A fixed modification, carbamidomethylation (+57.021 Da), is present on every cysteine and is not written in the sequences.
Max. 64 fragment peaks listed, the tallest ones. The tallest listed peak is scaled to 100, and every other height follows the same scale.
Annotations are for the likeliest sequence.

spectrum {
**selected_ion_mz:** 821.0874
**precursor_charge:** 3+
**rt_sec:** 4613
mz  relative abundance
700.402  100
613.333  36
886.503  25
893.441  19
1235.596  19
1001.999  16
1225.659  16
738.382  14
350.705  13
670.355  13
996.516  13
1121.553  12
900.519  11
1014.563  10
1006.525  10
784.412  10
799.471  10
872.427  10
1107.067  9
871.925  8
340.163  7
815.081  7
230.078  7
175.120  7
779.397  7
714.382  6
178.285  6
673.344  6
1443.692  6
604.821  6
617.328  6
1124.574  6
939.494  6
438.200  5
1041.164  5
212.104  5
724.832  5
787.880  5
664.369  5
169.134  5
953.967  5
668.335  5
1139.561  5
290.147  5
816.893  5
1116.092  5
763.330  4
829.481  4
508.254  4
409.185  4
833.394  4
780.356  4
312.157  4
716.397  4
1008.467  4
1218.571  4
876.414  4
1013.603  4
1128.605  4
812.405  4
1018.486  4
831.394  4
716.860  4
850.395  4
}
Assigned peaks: 175.12 y1; 290.15 y2; 700.40 y6; 350.71 y6²⁺; 799.47 y7; 886.50 y8; 1014.56 y9; 1128.61 y10; 1225.66 y11; 613.33 y11²⁺; 670.36 y12²⁺; 784.41 y14²⁺; 1116.09 y20²⁺; 230.08 b2; 780.36 b7; 893.44 b8; 1008.47 b9; 1121.55 b10; 1235.60 b11; 604.82 y11-NH3²⁺; 763.33 b7-NH3; 876.41 b8-NH3; 1218.57 b11-NH3; 815.08 precursor-NH3³⁺; 212.10 NP internal; 340.16 PNQ internal; 438.20 PPQD internal; 664.37 PPQDLI internal
Best hit: DNPPQDLIDLNPNQSVPTLVDR as its M+1 isotope
Confidence: highly likely
Formula: C105H170N30O38 | Residues whose order the peaks leave open: D1-N2, P3-L7, P17-V20

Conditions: Origin (species): Escherichia coli. Conditions of this sample: fraction: peptide SEC fraction 7. Digestion enzyme: trypsin. For these measurements the instrument was Orbitrap Fusion Lumos and fragmentation was done by HCD.